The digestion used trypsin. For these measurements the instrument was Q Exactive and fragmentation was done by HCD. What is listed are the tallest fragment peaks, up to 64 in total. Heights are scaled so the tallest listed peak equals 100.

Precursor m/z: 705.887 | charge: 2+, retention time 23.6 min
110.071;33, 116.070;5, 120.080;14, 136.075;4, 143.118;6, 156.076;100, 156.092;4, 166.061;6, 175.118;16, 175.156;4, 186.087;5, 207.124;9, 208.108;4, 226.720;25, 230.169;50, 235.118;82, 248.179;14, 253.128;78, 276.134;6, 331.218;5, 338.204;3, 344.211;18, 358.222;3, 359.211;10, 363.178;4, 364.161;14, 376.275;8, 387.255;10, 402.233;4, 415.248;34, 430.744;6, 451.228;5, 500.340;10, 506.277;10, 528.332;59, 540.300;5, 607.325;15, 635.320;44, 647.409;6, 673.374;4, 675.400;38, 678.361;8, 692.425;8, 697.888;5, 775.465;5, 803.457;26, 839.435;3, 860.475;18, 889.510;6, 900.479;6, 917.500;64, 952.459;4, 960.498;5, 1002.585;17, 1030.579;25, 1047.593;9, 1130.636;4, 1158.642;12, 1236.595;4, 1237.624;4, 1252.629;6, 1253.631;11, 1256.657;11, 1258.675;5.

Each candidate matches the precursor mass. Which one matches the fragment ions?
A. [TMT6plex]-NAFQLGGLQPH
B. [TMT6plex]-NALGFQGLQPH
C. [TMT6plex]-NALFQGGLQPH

Option C. Match counts for b and y ions: 9 for A, 9 for B and 11 for C.

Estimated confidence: very high
Explained peaks: 110.071 H immonium, 120.080 F immonium, 156.076 y1, 186.087 int(QG), 230.169 tag ion, 235.118 y2-H2O, 253.128 y2, 276.134 int(FQ), 344.211 b1, 363.178 y3-H2O, 364.161 y3-NH3, 387.255 a2, 415.248 b2, 500.340 a3, 528.332 b3, 647.409 a4, 675.400 b4, 775.465 a5, 803.457 b5, 860.475 b6, 889.510 a7, 900.479 b7-NH3, 917.500 b7, 1002.585 a8, 1030.579 b8, 1130.636 a9, 1158.642 b9